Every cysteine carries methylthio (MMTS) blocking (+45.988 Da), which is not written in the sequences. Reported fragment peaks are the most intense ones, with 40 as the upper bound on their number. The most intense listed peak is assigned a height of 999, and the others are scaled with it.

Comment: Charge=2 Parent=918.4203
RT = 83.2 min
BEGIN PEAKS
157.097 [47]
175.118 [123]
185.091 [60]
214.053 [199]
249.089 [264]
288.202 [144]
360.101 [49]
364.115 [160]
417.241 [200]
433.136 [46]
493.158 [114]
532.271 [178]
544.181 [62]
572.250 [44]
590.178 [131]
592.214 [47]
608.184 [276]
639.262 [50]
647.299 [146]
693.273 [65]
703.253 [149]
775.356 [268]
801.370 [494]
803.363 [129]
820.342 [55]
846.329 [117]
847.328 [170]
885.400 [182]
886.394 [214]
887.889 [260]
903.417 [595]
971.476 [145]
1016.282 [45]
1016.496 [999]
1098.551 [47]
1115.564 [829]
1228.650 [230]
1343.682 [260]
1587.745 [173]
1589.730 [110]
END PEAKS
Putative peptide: TM[Oxidation]DEDIVIQQDDEIR
Chance of being right: 99%
Also possible: n/a
Mods: oxidation on M2 | Elemental formula: C74H122N20O32S | Calculated monoisotopic mass: 1834.8255 Da | Share of listed intensity explained: 74% | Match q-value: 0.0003 | From protein: DNA-directed RNA polymerase II subunit RPB7 (POLR2G, P62487) | Species: Homo sapiens
Fragment matches: 1016.50 is y8, 1115.56 is y9, 903.42 is y7, 608.18 is b5, 775.36 is y6, 249.09 is b2, 1343.68 is y11, 1228.65 is y10, 886.39 is y7-17, 417.24 is y3, 885.40 is y7-18, 532.27 is y4, 1587.75 is y13, 364.12 is b3, 703.25 is b6-18, 647.30 is y5, 288.20 is y2, 590.18 is b5-18, 175.12 is y1, 493.16 is b4, 185.09 is b2-64, 820.34 is b7, 360.10 is DED internal

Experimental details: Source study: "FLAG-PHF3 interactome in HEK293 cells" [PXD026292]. The sample comes from Homo sapiens. Conditions of this sample: strain: HEK293T; material: cells (anti-FLAG immunoprecipitate); treatment: empty vector control; time: 48 h after transfection; extract: glycine eluate, trypsin digest. Enzyme used for proteolysis: trypsin. Run on Q Exactive, fragmented with HCD.